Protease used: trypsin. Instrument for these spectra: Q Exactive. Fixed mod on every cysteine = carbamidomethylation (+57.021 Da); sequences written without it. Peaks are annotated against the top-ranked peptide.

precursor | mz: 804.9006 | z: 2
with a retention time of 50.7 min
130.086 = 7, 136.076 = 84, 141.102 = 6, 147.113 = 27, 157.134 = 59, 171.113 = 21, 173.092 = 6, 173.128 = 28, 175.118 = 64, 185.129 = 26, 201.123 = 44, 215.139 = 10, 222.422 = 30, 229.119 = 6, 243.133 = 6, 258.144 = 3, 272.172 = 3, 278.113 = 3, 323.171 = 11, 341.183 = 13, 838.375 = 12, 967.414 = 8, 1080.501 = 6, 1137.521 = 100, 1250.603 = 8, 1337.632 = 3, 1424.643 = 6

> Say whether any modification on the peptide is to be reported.
Yes. To report: deamidation on Q10.

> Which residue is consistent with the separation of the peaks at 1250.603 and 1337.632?
The spacing of 87.029 matches serine (S), whose residue mass is 87.032.

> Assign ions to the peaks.
175.118 (y1 +R); 838.375 (y7); 967.414 (y8 +E); 1080.501 (y9 +L); 1137.521 (y10 +G); 1250.603 (y11 +I); 1337.632 (y12 +S); 185.129 (b2 +AI); 341.183 (b4-18); 157.134 (a2); 171.113 (int. IG); 173.128 (int. IS-28); 201.123 (int. IS); 215.139 (int. LE-28); 243.133 (int. LE); 258.144 (int. SIG)

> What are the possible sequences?
AISSIGLECQ[Deamidated]SVTSR
Certainty: 90%

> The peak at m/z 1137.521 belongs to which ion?
The peak at m/z 1137.521 is y10: the last 10 residues (GLECQSVTSR), charge 1+.